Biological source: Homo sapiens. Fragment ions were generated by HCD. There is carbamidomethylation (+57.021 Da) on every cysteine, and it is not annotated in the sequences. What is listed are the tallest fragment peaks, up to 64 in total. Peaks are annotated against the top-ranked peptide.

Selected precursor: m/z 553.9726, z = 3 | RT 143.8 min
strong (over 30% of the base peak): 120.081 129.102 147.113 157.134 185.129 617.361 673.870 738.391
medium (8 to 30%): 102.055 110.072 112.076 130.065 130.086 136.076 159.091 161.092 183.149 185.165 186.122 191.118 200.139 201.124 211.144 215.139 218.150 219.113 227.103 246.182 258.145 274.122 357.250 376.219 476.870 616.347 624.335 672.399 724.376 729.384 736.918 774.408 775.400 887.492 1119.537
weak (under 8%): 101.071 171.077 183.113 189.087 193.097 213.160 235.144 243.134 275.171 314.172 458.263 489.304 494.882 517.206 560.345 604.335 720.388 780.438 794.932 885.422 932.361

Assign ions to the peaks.
y1 (147.113), y3 (357.250), y6 (720.388), y10++ (624.335), y11++ (673.870), y12++ (738.391), y13++ (794.932), b2 (185.129), b3 (314.172), y1-H2O (129.102), y1-NH3 (130.086), y12-H2O++ (729.384), a2 (157.134), internal PL-CO (183.149), internal VL-CO (185.165), internal PL (211.144), internal VL (213.160), internal LE-CO (215.139), internal LE (243.134), imm E (102.055), imm F (120.081)

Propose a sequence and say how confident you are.
ALEVLREEEFSPLK 99%